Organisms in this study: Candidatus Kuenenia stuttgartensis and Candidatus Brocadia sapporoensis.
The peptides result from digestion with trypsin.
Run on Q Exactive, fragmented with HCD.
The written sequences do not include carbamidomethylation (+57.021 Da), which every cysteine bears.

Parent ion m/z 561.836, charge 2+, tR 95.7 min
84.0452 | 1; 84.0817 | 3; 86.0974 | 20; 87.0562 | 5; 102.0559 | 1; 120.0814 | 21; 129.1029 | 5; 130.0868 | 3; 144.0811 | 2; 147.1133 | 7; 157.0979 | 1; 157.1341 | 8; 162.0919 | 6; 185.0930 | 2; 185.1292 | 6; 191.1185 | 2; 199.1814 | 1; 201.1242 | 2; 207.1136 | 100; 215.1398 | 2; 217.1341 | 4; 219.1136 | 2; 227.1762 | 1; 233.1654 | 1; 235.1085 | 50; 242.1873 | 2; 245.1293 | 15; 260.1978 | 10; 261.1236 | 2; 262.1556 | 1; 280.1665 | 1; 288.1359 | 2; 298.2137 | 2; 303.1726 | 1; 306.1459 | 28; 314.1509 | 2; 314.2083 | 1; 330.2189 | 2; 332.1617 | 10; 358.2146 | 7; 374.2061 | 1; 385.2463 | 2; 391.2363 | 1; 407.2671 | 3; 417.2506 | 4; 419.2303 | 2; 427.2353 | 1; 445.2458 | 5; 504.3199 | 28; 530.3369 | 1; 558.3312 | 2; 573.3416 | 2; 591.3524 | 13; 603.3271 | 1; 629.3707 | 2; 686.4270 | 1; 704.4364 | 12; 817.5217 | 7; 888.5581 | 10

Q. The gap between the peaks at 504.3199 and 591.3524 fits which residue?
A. Observed difference: 87.0325. Matching residue: serine (S). Residue mass: 87.0320.

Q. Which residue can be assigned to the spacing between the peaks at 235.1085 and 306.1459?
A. Between the peaks lies a gap of 71.0374, matching alanine (A), for which the residue mass is 71.0371.

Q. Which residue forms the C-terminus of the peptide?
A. Lysine, i.e. K.

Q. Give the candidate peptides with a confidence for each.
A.
- SFALLSPFIK, 99%

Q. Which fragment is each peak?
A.
147.11 → y1
260.20 → y2
407.27 → y3
504.32 → y4
591.35 → y5
704.44 → y6
817.52 → y7
888.56 → y8
235.11 → b2
306.15 → b3
419.23 → b4
129.10 → y1-H2O
130.09 → y1-NH3
242.19 → y2-H2O
573.34 → y5-H2O
686.43 → y6-H2O
288.14 → b3-H2O
207.11 → a2
391.24 → a4
157.10 → internal SP-CO
157.13 → internal AL-CO
185.09 → internal SP
185.13 → internal AL
191.12 → internal FA-CO
199.18 → internal LL-CO
201.12 → internal LS
217.13 → internal PF-CO
219.11 → internal FA
227.18 → internal LL
245.13 → internal PF
298.21 → internal ALL
314.15 → internal SPF-H2O
314.21 → internal LLS
332.16 → internal SPF
358.21 → internal PFI
385.25 → internal ALLS
445.25 → internal LSPF
84.08 → immonium K-NH3
86.10 → immonium L/I
120.08 → immonium F

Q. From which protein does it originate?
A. Glutamate synthase (NADPH) large chain (KsCSTR_11170, Q1PYI0, Kuenenia stuttgartiensis), residues 393 to 402.